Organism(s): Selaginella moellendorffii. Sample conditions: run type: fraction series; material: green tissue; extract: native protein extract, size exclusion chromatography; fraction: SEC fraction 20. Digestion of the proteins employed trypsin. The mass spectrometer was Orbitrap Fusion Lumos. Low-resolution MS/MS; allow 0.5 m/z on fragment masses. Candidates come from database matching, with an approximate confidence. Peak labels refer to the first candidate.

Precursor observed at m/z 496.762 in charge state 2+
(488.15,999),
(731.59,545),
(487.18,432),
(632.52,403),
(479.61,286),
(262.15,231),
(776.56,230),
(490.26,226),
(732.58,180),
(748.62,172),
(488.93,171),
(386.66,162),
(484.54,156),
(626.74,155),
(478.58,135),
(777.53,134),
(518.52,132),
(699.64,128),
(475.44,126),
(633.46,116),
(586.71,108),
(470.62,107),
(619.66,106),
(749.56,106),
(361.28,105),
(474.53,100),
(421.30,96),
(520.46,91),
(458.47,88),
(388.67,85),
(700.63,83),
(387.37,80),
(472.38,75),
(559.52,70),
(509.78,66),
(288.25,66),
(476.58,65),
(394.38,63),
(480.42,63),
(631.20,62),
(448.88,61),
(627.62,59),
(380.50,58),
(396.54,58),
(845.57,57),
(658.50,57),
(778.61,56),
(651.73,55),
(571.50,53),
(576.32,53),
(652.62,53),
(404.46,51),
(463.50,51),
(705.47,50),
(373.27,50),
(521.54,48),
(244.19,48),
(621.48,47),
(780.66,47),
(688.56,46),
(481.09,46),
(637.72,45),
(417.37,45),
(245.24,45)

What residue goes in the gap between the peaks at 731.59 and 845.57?
The match is asparagine (N): gap 113.98, residue mass 114.04.

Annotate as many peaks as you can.
mz,ion
244.19,b2-H2O
262.15,b2
288.25,y2
361.28,b3
417.37,y3
458.47,b4-NH3
475.44,b4
488.15,precursor-H2O++
518.52,y4
559.52,b5-NH3
576.32,b5
632.52,y5
633.46,y5 isotope
688.56,b6-NH3
705.47,b6
731.59,y6
732.58,y6 isotope
845.57,y7

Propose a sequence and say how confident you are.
{"FNVNTELR": "99%"}

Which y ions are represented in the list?
y2, y3, y4, y5, y6 and y7.

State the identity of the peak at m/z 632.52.
The peak at m/z 632.52 is assigned to y5, which represents the last 5 residues (NTELR), charge 1+.

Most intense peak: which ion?
The m/z 488.15 peak is precursor-H2O++, meaning the whole peptide after loss of water.